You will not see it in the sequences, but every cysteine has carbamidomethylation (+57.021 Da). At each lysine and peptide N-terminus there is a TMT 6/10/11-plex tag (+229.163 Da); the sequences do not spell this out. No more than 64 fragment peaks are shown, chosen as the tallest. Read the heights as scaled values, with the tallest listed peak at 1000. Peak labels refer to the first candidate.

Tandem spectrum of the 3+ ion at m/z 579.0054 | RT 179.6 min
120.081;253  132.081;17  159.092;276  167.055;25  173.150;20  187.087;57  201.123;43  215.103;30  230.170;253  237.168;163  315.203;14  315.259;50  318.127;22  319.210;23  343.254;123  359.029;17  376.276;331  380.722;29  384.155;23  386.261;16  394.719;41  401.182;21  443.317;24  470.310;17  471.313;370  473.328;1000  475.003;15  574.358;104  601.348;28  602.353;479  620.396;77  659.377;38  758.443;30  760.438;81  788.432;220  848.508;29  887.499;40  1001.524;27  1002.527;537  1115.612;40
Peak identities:
* 376.276 = y1 +K
* 473.328 = y2 +P
* 237.168 = y2^2+
* 620.396 = y3 +F
* 848.508 = y5 +DL
* 343.254 = b1 +L
* 471.313 = b2 +Q
* 602.353 = b3 +M
* 788.432 = b4 +W
* 887.499 = b5 +V
* 1002.527 = b6 +D
* 1115.612 = b7 +L
* 315.259 = a1
* 443.317 = a2
* 574.358 = a3
* 760.438 = a4
* 215.103 = internal VD
* 318.127 = internal MW
* 401.182 = internal WVD
* 120.081 = immonium F
* 159.092 = immonium W
* 230.170 = intact tag
Top candidate: LQMWVDLFPK
How sure: 99%
PTMs: only the fixed ones | Chemical formula: C78[13C]8H133N15[15N]2O18S | Monoisotopic mass: 1733.9944 Da | Precursor error: -0.0 ppm | Matched intensity: 90% | Bond coverage: 9 of 9 | Protein: Dysferlin (DYSF, O75923) | Residues: 1783-1792 | Order not fixed by the main ion series: none

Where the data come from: The specimen is from Homo sapiens. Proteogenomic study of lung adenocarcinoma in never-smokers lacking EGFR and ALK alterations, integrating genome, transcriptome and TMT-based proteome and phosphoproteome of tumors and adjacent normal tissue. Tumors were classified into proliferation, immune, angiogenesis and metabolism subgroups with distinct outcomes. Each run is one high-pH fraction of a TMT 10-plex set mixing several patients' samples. Conditions of this sample: material: lung tissue; clinical group: never-smoker lung adenocarcinoma without EGFR or ALK alteration; extract: tryptic peptides, high-pH reversed-phase fraction, global proteome; fraction: 7. Digestion: trypsin. Instrument and fragmentation method: Q Exactive, HCD.